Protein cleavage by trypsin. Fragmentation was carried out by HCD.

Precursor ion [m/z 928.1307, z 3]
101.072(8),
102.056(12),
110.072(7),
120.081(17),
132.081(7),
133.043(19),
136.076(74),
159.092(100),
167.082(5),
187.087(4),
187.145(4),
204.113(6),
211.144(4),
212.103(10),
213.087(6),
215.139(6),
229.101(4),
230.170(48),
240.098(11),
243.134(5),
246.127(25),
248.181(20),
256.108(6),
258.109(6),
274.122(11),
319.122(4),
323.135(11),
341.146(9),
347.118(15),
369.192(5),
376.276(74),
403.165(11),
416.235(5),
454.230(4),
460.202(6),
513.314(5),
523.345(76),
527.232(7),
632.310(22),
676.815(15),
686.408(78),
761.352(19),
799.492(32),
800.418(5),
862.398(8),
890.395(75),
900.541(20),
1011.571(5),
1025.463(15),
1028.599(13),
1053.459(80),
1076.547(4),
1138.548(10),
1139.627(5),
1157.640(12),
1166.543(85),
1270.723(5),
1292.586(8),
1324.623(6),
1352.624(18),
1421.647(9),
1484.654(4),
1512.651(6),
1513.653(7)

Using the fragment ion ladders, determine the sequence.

Since the precursor at m/z 928.1307 has charge 3+, its neutral mass is 2781.370 Da.

y fragments, read from the C-terminus, starting with one water and one proton (19.018):
y1 376.276: +357.258 = K(+229.16)
y2 523.345: +147.069 = F
y3 686.408: +163.063 = Y
y4 799.492: +113.084 = L/I
y5 900.541: +101.049 = T
y6 1028.599: +128.058 = Q
y7 1157.640: +129.041 = E
y8 1270.723: +113.083 = L/I
From the final y ion to the full peptide (MH+): 1511.65 = residues left unassigned

For the b series, read from the N-terminus and start from a proton (1.007):
b? 416.235: +415.228 = perhaps W, or A + D, or E + G, after taking off the terminal +229.16 (order unknown)
b? 632.310: +216.075 = perhaps D + T, or E + S (order unknown)
b? 761.352: +129.042 = E
b? 890.395: +129.043 = E
b? 1053.459: +163.064 = Y
b? 1166.543: +113.084 = L/I
b? 1352.624: +186.081 = W
b? 1512.651: +160.027 = C(+57.02)

That gives (415.228 Da)(216.075 Da)EEYLWC(+57.02)LEQTLYFK(+229.16); these steps do not settle the rest. Mass does not tell L from I, so L stands for either.

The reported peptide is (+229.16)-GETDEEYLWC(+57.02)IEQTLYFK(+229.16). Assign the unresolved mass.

- (+229.16)-GE: calculated 415.227, observed 415.228
- TD: calculated 216.075, observed 216.075
Peptide mass: 2781.361 Da (calculated).

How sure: 0.99
Marked peaks:
* 376.276 = y1
* 523.345 = y2
* 686.408 = y3
* 799.492 = y4
* 900.541 = y5
* 1028.599 = y6
* 1157.640 = y7
* 1270.723 = y8
* 416.235 = b2
* 632.310 = b4
* 761.352 = b5
* 890.395 = b6
* 1053.459 = b7
* 1166.543 = b8
* 1352.624 = b9
* 1512.651 = b10
* 1011.571 = y6-NH3
* 1139.627 = y7-H2O
* 862.398 = a6
* 1025.463 = a7
* 1138.548 = a8
* 1324.623 = a9
* 1484.654 = a10
* 187.145 = int TL-CO
* 215.139 = int TL
* 240.098 = int EQ-H2O
* 243.134 = int IE
* 246.127 = int C(+57.02)I-CO
* 258.109 = int EQ
* 274.122 = int C(+57.02)I
* 319.122 = int WC(+57.02)-CO
* 347.118 = int WC(+57.02)
* 403.165 = int C(+57.02)IE
* 460.202 = int LWC(+57.02)
* 101.072 = imm. Q
* 102.056 = imm. E
* 120.081 = imm. F
* 133.043 = imm. C(cam)
* 136.076 = imm. Y
* 159.092 = imm. W
* 230.170 = cleaved tag
* 1513.653 = b10 13C